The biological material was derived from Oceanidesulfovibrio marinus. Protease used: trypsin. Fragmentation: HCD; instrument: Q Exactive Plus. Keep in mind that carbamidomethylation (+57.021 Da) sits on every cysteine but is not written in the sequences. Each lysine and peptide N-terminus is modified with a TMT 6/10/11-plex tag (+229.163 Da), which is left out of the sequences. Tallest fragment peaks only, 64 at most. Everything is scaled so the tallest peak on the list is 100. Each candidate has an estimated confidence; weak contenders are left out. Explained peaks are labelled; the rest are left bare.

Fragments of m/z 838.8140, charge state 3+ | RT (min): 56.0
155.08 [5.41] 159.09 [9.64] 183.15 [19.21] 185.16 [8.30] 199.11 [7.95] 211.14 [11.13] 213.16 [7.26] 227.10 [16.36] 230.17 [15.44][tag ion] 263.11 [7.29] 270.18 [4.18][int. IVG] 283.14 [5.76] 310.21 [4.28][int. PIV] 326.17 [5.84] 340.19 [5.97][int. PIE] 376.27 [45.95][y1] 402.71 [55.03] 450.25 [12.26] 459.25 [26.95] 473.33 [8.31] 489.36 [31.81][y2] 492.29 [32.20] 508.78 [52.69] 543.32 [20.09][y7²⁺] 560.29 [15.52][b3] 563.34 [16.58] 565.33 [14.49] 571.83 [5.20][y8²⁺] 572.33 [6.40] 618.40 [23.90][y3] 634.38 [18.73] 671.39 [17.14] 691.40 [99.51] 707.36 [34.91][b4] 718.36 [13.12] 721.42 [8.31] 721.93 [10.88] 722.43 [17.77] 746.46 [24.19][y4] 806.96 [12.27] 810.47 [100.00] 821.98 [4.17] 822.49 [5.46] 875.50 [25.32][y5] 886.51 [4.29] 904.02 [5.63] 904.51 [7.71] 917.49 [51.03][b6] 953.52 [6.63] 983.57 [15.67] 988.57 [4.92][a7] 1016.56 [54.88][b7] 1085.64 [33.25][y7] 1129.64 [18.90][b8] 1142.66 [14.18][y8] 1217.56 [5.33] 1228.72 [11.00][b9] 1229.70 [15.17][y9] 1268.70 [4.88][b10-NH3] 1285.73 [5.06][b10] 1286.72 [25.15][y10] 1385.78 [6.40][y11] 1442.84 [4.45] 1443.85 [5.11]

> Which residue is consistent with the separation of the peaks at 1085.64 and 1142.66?
Gap 57.02: glycine (G), residue mass 57.02.

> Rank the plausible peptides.
NTDFPIVIVGSGPIEQELK
Confidence: very high
Next best: none found

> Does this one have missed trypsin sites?
None were missed.